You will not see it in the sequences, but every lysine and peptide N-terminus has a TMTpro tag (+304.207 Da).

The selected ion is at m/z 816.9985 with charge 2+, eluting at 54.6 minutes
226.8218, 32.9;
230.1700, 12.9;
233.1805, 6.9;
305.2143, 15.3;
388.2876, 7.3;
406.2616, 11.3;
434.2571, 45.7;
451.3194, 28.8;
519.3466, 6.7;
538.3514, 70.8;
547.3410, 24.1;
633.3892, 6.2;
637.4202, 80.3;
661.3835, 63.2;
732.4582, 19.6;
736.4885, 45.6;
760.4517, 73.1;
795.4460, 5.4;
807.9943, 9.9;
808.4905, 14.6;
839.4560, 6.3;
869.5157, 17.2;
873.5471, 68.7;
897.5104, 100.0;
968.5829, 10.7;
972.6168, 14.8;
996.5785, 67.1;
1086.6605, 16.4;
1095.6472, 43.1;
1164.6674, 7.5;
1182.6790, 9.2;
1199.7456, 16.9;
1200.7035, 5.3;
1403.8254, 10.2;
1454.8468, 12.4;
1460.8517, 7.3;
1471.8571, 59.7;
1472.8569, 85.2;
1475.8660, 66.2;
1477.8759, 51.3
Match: EINVHVVSK
Confidence in the match: 0.99
Other contenders: n/a
PTMs: only the fixed ones
Theoretical neutral mass: 1631.9856 Da
Backbone bonds with an ion: 8 of 8
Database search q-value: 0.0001
Protein: Probable cytosol aminopeptidase (pepA, Q6MH10)
Protein positions: 152-160
Precursor neutral mass: 1631.982 Da
Residues whose order the peaks leave open: none
Ions assigned:
226.8218, 32.9 "unassigned";
230.1700, 12.9 "unassigned";
233.1805, 6.9 "unassigned";
305.2143, 15.3 "whole tag";
388.2876, 7.3 "unassigned";
406.2616, 11.3 "a1";
434.2571, 45.7 "b1";
451.3194, 28.8 "y1";
519.3466, 6.7 "a2";
538.3514, 70.8 "y2";
547.3410, 24.1 "b2";
633.3892, 6.2 "a3";
637.4202, 80.3 "y3";
661.3835, 63.2 "b3";
732.4582, 19.6 "a4";
736.4885, 45.6 "y4";
760.4517, 73.1 "b4";
795.4460, 5.4 "unassigned";
807.9943, 9.9 "p-H2O++";
808.4905, 14.6 "p-NH3++";
839.4560, 6.3 "unassigned";
869.5157, 17.2 "a5";
873.5471, 68.7 "y5";
897.5104, 100.0 "b5";
968.5829, 10.7 "a6";
972.6168, 14.8 "y6";
996.5785, 67.1 "b6";
1086.6605, 16.4 "y7";
1095.6472, 43.1 "b7";
1164.6674, 7.5 "b8-H2O";
1182.6790, 9.2 "b8";
1199.7456, 16.9 "y8";
1200.7035, 5.3 "unassigned";
1403.8254, 10.2 "unassigned";
1454.8468, 12.4 "unassigned";
1460.8517, 7.3 "unassigned";
1471.8571, 59.7 "unassigned";
1472.8569, 85.2 "unassigned";
1475.8660, 66.2 "unassigned";
1477.8759, 51.3 "unassigned"

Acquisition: The biological source of the sample is Bdellovibrio bacteriovorus HD100. Conditions of this sample: strain: HD100 and K-12 MG1655; material: cell pellet; genotype: wild type; medium: Ca/HEPES buffer. Proteolysis: trypsin. Recorded on Orbitrap Fusion Lumos.